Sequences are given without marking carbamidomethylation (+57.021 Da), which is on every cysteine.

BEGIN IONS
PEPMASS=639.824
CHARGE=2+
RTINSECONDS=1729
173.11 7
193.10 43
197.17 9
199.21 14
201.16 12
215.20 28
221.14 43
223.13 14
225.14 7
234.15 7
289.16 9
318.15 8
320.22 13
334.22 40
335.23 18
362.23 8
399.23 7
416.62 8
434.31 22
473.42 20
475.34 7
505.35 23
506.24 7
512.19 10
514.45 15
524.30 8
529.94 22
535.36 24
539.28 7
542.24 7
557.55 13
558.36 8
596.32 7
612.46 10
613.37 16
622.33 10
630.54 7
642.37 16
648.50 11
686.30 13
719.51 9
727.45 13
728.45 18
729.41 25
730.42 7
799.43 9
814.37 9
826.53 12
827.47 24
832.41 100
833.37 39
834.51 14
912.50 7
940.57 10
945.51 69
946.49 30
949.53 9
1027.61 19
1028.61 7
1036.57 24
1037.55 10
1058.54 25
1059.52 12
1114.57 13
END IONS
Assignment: ELSDDAITVTSK (prob. 0.99)
Calculated monoisotopic mass: 1277.6351 Da | Intensity explained: 27% | Observed mass: 1277.633 Da
Peak labels:
215.20	a2
225.14	b2-H2O
234.15	y2
318.15	y3-NH3
335.23	y3
434.31	y4
475.34	y9^2
535.36	y5
542.24	b5-H2O
613.37	b6-H2O
630.54	y6-H2O
648.50	y6
719.51	y7
827.47	b8-H2O
834.51	y8
949.53	y9
1027.61	b10-H2O
1028.61	b10-H2O+i
1036.57	y10
1037.55	y10+i
1114.57	b11-H2O

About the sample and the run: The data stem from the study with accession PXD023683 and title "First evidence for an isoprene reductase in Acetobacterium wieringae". Recorded for this sample: organism: enrichment culture (Acetobacterium wieringae and Comamonas sp.); material: cells; medium: H2/bicarbonate minimal medium; treatment: isoprene; time: 10 days. Peptides were generated by digestion with trypsin. Instrument = Orbitrap Fusion Lumos; fragmentation = HCD. Fragments were measured at unit resolution, so match them within 0.5 m/z.